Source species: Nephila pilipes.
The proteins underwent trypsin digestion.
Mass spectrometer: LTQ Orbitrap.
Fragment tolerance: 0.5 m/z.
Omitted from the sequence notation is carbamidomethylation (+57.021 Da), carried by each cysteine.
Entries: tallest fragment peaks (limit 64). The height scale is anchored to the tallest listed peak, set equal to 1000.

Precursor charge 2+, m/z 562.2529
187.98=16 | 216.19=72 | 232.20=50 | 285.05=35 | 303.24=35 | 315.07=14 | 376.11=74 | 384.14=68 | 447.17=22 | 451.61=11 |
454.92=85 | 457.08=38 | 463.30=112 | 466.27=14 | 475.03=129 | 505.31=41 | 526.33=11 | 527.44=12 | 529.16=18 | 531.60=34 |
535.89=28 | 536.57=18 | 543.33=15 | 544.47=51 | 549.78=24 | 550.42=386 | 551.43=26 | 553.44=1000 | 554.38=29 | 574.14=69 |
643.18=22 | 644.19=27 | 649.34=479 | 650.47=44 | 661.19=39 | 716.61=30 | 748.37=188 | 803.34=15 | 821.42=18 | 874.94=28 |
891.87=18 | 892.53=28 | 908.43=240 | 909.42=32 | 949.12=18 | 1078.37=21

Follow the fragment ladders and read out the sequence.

Neutral precursor mass: 1122.491 Da, from m/z 562.2529 at charge 2+.

y ions, from the C-terminus, starting at water plus a proton (19.018):
y2 232.20: +213.18 = tentatively G + R, or N + V, order unknown
y3 303.24: +71.04 = A
y4 463.30: +160.06 = C(+57.02)
y5 550.42: +87.12 = S
y6 649.34: +98.92 = V
y7 748.37: +99.03 = V
y8 908.43: +160.06 = C(+57.02)
MH+ exceeds the last y ion by 215.07, corresponding to tentatively K/Q + S, or N + T, order unknown

b series | from N-terminus | start H+ (1.007):
b2 216.19: +215.18 = tentatively K/Q + S, or N + T, order unknown
b3 376.11: +159.92 = C(+57.02)
b4 475.03: +98.92 = V
b5 574.14: +99.11 = V
b6 661.19: +87.05 = S
b7 821.42: +160.23 = C(+57.02)
b8 892.53: +71.11 = A
MH+ - H2O - last b ion: 212.96 = tentatively G + R, or N + V, order unknown

Sequence with mass gaps: [gap 215.18]CVVSCA[gap 213.18].

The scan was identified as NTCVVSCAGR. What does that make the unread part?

Gap 215.18 -> NT (215.091)
Gap 213.18 -> GR (213.123)
Total: 1122.491 Da calculated, 1122.491 Da from the precursor.

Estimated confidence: 0.99
Peak assignments: 232.20 = y(2) | 303.24 = y(3) | 463.30 = y(4) | 550.42 = y(5) | 649.34 = y(6) | 748.37 = y(7) | 908.43 = y(8) | 454.92 = y(8) 2+ | 505.31 = y(9) 2+ | 216.19 = b(2) | 376.11 = b(3) | 475.03 = b(4) | 574.14 = b(5) | 661.19 = b(6) | 821.42 = b(7) | 892.53 = b(8) | 285.05 = y(3)-H2O | 457.08 = b(4)-H2O | 643.18 = b(6)-H2O | 644.19 = b(6)-NH3 | 803.34 = b(7)-H2O | 447.17 = a(4) | 553.44 = precursor-H2O 2+ | 551.43 = y(5) 13C | 650.47 = y(6) 13C | 909.42 = y(8) 13C